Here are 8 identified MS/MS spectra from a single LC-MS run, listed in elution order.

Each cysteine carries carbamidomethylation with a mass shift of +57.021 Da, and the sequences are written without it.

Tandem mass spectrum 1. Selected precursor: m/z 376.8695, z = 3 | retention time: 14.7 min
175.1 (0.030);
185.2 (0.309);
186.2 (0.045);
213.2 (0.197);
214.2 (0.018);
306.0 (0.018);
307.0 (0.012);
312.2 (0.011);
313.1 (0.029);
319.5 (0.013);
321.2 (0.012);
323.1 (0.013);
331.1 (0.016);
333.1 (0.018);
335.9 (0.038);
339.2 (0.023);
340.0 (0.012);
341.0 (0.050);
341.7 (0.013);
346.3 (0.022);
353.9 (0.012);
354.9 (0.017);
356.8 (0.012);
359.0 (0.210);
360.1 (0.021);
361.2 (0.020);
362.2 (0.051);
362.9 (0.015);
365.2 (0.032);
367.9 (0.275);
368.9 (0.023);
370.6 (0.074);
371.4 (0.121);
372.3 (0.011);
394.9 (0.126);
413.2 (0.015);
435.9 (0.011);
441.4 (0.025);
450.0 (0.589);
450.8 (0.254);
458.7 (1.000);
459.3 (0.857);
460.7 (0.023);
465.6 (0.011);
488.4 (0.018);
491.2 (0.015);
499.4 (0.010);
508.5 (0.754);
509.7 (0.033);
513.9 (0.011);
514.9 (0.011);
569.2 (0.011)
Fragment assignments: 175.1 -> y1, 185.2 -> a2, 213.2 -> b2, 394.9 -> y6++, 458.7 -> y7++, 508.5 -> y8++
Peptide: IVQM(diox)HANKR (0.90)
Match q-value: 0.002; From protein: Elongation factor G (fusA, P0A6N0); Protein's organism: Escherichia coli

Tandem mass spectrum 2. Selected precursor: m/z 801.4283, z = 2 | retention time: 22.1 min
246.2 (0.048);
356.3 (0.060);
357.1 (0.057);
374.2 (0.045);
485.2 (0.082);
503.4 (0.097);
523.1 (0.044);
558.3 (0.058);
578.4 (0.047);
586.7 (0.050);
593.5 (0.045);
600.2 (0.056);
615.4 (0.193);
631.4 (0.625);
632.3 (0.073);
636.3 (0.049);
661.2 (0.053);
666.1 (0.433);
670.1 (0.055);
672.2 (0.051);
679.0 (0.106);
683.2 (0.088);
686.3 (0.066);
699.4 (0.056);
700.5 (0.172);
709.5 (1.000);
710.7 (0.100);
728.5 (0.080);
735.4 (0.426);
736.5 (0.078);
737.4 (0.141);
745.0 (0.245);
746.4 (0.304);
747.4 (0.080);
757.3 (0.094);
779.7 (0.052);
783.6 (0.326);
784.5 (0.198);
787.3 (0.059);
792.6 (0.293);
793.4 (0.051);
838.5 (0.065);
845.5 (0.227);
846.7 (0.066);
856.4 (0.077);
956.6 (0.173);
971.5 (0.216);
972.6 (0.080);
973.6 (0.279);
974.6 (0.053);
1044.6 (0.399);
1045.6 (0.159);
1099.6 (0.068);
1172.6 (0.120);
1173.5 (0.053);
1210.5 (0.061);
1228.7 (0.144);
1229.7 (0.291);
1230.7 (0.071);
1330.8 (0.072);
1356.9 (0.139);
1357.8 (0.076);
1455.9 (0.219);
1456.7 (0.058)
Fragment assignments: 246.2 -> y2, 374.2 -> y3, 485.2 -> y4-H2O, 503.4 -> y4, 558.3 -> b6, 615.4 -> y11++, 631.4 -> y5, 632.3 -> y5 isotope, 666.1 -> y12++, 679.0 -> b13++, 700.5 -> y13-H2O++, 709.5 -> y13++, 745.0 -> y14++, 746.4 -> y6, 747.4 -> y6 isotope, 757.3 -> b8, 792.6 -> prec-H2O++, 838.5 -> b9-H2O, 845.5 -> y7, 846.7 -> y7 isotope, 856.4 -> b9, 956.6 -> y8-NH3, 971.5 -> b10, 972.6 -> b10 isotope, 973.6 -> y8, 974.6 -> y8 isotope, 1044.6 -> y9, 1045.6 -> y9 isotope, 1099.6 -> b11, 1172.6 -> y10, 1173.5 -> y10 isotope, 1228.7 -> b12, 1229.7 -> y11, 1230.7 -> y11 isotope, 1330.8 -> y12, 1356.9 -> b13, 1357.8 -> b13 isotope, 1455.9 -> b14, 1456.7 -> b14 isotope
Peptide: IASTGQAQVDKEQVK (0.99)
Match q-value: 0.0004; From protein: PTS system trehalose-specific EIIBC component (treB, P36672); Protein's organism: Escherichia coli; Specificity: one end was not made by the enzyme

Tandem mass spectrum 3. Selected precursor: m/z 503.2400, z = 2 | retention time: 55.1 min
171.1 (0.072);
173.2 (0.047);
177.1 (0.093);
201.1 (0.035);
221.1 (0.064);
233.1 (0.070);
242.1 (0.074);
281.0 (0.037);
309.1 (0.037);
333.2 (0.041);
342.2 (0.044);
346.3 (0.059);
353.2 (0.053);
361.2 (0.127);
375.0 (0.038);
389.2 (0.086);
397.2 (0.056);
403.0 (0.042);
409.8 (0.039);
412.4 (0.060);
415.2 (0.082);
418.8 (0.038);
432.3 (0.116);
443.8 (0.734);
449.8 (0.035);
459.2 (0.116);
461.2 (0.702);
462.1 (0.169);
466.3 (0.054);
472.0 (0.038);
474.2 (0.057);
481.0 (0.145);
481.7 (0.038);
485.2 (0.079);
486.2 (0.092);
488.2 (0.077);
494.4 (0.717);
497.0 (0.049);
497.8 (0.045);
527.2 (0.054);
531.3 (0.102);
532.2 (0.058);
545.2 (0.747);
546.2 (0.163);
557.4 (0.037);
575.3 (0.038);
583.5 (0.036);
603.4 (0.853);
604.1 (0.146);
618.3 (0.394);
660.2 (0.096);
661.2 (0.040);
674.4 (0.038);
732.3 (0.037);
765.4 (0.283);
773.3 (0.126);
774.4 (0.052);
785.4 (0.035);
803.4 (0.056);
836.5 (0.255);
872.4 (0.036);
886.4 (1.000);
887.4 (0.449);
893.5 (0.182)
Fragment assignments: 233.1 -> y2, 346.3 -> y3, 403.0 -> b4, 461.2 -> y4, 462.1 -> y4 isotope, 474.2 -> b5, 494.4 -> prec-H2O++, 527.2 -> b6-H2O, 545.2 -> b6, 546.2 -> b6 isotope, 603.4 -> y6, 660.2 -> b7, 661.2 -> b7 isotope, 773.3 -> b8, 774.4 -> b8 isotope, 886.4 -> b9, 887.4 -> b9 isotope
Peptide: TDADAADLIT (0.99)
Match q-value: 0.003; From protein: Isocitrate lyase (aceA, P0A9G6); Protein's organism: Escherichia coli; Specificity: one end was not made by the enzyme

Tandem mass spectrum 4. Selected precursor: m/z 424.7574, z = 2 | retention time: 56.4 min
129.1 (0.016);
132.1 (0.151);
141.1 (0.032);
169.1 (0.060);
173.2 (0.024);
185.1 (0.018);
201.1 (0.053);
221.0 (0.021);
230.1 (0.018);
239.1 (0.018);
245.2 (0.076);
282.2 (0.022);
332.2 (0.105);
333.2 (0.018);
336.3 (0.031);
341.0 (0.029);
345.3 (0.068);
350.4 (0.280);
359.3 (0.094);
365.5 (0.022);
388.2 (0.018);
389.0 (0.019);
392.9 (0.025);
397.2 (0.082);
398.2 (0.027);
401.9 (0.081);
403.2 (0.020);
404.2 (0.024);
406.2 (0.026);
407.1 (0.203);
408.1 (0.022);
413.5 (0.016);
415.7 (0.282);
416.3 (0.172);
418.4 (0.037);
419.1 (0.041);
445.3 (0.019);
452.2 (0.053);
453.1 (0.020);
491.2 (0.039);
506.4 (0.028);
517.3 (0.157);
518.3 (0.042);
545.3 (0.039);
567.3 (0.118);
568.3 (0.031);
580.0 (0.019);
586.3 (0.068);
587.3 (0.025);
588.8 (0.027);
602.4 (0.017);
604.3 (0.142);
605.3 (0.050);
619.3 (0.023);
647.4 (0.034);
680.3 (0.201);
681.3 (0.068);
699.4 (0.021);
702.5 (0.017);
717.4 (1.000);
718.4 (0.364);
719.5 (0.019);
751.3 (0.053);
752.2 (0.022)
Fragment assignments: 132.1 -> y1, 245.2 -> y2, 332.2 -> y3, 359.3 -> b7++, 404.2 -> b4, 415.7 -> prec-H2O++, 517.3 -> b5, 518.3 -> b5 isotope, 586.3 -> b6-H2O, 604.3 -> b6, 605.3 -> b6 isotope, 619.3 -> y6, 699.4 -> b7-H2O, 717.4 -> b7, 718.4 -> b7 isotope
Peptide: KTSSLSIL (0.99)
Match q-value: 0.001; From protein: RNA polymerase-binding transcription factor DksA (dksA, P0ABS3); Protein's organism: Escherichia coli; Specificity: one end was not made by the enzyme

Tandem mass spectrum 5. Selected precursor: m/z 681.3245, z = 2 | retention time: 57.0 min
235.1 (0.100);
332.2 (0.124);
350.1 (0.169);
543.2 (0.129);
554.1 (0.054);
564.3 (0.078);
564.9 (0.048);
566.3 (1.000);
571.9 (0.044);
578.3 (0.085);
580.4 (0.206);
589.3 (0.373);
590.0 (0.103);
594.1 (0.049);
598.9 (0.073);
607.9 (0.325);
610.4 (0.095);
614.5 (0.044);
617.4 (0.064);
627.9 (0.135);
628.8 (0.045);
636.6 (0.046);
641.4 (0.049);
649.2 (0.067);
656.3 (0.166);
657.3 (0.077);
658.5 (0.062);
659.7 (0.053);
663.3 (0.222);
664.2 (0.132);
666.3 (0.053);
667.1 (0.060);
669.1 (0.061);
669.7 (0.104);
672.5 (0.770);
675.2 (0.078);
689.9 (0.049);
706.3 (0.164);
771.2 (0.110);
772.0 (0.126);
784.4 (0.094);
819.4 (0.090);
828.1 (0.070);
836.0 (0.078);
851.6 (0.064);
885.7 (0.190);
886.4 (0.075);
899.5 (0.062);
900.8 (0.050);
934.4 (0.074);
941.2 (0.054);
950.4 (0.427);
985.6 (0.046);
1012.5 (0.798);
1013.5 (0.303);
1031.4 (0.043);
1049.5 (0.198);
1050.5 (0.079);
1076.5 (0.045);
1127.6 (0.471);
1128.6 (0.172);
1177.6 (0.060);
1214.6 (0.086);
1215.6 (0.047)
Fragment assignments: 235.1 -> y2, 332.2 -> y3-H2O, 350.1 -> y3, 543.2 -> b5, 578.3 -> y5, 580.4 -> y10-H2O++, 589.3 -> y10++, 607.9 -> b11++, 656.3 -> b6, 657.3 -> b6 isotope, 672.5 -> prec-H2O++, 706.3 -> y6, 784.4 -> b7, 819.4 -> y7, 899.5 -> b8, 934.4 -> y8, 1012.5 -> b9, 1013.5 -> b9 isotope, 1031.4 -> y9-H2O, 1049.5 -> y9, 1050.5 -> y9 isotope, 1127.6 -> b10, 1128.6 -> b10 isotope, 1177.6 -> y10, 1214.6 -> b11, 1215.6 -> b11 isotope
Peptide: AIQDDLKDIDSE (0.99)
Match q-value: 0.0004; From protein: Intermembrane phospholipid transport system lipoprotein MlaA (mlaA, P76506); Protein's organism: Escherichia coli; Specificity: one end was not made by the enzyme

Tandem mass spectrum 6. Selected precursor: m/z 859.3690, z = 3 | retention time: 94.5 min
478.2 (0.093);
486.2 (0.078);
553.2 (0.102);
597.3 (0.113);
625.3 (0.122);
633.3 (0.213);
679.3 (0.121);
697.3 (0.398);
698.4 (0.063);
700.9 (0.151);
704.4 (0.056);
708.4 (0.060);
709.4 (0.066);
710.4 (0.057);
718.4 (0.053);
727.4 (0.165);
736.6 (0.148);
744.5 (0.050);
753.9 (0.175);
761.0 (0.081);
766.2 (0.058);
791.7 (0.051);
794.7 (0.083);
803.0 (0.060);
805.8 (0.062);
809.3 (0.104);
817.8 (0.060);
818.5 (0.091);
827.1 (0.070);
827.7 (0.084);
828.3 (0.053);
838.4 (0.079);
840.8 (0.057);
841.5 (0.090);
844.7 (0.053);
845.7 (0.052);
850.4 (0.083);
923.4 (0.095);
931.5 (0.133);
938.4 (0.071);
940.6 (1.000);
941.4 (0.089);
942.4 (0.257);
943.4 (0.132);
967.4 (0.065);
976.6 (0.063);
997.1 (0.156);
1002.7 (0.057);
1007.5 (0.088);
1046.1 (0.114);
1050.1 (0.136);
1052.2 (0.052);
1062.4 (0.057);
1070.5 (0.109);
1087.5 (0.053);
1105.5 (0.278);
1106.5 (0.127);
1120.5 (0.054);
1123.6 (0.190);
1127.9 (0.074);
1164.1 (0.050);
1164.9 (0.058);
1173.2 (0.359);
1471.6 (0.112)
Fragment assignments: 478.2 -> y4, 553.2 -> y9++, 625.3 -> y5, 679.3 -> b6-H2O, 697.3 -> b6, 698.4 -> b6 isotope, 700.9 -> b13++, 727.4 -> b14-H2O++, 736.6 -> b14++, 753.9 -> y14++, 817.8 -> b15++, 827.7 -> y15++, 838.4 -> y7-NH3, 923.4 -> b8, 931.5 -> y17-H2O++, 940.6 -> y17++, 942.4 -> y8, 943.4 -> y8 isotope, 967.4 -> b18-H2O++, 976.6 -> b18++, 997.1 -> y18++, 1050.1 -> b19++, 1070.5 -> b9 or y19++, 1087.5 -> y9-H2O, 1105.5 -> y9, 1106.5 -> y9 isotope, 1123.6 -> b20++, 1164.1 -> b21-H2O++, 1173.2 -> b21++, 1471.6 -> b14
Peptide: GYTDM(ox)LPEFGGDTAYSDDFFVGR (0.90)
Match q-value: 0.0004; From protein: Outer membrane porin F (ompF, P02931); Protein's organism: Escherichia coli; Specificity: one end was not made by the enzyme

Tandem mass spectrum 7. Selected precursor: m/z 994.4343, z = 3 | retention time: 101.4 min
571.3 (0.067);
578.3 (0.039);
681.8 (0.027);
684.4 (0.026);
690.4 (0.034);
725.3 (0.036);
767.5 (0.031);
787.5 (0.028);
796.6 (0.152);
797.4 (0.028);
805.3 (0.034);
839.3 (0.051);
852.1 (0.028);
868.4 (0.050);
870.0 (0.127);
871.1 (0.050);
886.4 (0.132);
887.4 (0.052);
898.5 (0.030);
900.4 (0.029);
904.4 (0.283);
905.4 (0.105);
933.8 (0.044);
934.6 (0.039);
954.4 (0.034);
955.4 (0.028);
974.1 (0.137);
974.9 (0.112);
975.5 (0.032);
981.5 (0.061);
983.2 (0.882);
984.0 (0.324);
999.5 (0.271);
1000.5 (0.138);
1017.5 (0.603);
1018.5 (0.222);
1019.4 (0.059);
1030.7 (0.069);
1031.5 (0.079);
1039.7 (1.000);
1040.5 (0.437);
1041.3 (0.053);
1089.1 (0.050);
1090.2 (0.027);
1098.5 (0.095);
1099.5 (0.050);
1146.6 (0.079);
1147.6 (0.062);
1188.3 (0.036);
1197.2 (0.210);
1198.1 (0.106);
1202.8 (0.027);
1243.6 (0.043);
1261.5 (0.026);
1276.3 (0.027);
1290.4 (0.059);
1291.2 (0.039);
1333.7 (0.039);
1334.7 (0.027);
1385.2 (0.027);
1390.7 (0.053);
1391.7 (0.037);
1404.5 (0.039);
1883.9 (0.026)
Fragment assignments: 571.3 -> b5-H2O, 578.3 -> y4, 681.8 -> y11++, 690.4 -> b6, 725.3 -> y5, 796.6 -> y14++, 805.3 -> b7, 839.3 -> y6, 870.0 -> y15++, 886.4 -> b8-H2O, 887.4 -> b8-H2O isotope, 904.4 -> b8, 905.4 -> b8 isotope, 954.4 -> y7, 974.1 -> y17-H2O++, 983.2 -> y17++, 999.5 -> b9-H2O, 1000.5 -> b9-H2O isotope, 1017.5 -> b9, 1018.5 -> b9 isotope, 1039.7 -> y18++, 1089.1 -> y19++, 1098.5 -> y9, 1099.5 -> y9 isotope, 1146.6 -> y20++, 1197.2 -> y21++, 1202.8 -> b22++, 1261.5 -> y10, 1276.3 -> b23++, 1290.4 -> y22++, 1333.7 -> y23++, 1390.7 -> b12, 1391.7 -> b12 isotope, 1883.9 -> b17
Peptide: DVTSWTDVLPEFGGDTYGSDNFM(ox)QQR (0.99)
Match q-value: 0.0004; From protein: Outer membrane porin C (ompC, Q8XE41); Protein's organism: Escherichia coli; Specificity: one end was not made by the enzyme

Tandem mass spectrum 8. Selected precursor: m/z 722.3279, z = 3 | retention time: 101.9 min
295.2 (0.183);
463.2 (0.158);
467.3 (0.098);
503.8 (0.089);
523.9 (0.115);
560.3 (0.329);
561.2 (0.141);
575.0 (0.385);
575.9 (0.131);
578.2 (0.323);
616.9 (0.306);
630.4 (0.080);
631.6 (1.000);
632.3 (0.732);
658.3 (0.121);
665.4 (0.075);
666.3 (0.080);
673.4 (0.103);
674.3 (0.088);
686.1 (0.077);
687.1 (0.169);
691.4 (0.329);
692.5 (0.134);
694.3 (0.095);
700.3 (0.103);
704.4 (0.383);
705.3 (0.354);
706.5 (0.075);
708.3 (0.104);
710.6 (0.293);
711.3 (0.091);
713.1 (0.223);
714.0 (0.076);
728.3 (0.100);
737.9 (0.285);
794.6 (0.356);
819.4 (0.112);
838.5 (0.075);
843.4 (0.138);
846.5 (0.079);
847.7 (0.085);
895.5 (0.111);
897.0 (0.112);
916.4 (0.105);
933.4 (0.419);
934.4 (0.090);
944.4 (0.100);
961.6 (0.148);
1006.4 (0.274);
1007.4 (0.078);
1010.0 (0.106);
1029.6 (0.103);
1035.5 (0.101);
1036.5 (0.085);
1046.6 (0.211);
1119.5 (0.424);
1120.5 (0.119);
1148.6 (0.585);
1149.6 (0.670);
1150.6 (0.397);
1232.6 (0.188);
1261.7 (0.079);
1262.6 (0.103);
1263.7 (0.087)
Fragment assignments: 463.2 -> y4, 467.3 -> y8++, 523.9 -> y9++, 560.3 -> b9++, 578.2 -> y5, 616.9 -> b10++, 691.4 -> y6, 692.5 -> y6 isotope, 700.3 -> a6, 711.3 -> b6-NH3, 728.3 -> b6, 737.9 -> b12++, 794.6 -> b13++, 819.4 -> y7, 843.4 -> b7, 895.5 -> b15++, 916.4 -> y8-NH3, 933.4 -> y8, 934.4 -> y8 isotope, 1006.4 -> b8, 1007.4 -> b8 isotope, 1010.0 -> b17++, 1046.6 -> y9, 1119.5 -> b9, 1120.5 -> b9 isotope, 1232.6 -> b10
Peptide: NM(diox)STYVDYIINQIDSDNK (0.85)
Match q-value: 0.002; From protein: Outer membrane porin F (ompF, P02931); Protein's organism: Escherichia coli

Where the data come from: The sample was taken from Escherichia coli. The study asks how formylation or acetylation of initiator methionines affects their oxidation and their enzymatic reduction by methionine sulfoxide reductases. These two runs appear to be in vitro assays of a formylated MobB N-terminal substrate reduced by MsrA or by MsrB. Sample details: method: C18 nanoLC, Orbitrap Fusion Lumos, positive mode, DDA CID. Protease used: trypsin. Fragmentation: CID. The fragment scans are low resolution (about ±0.5 m/z).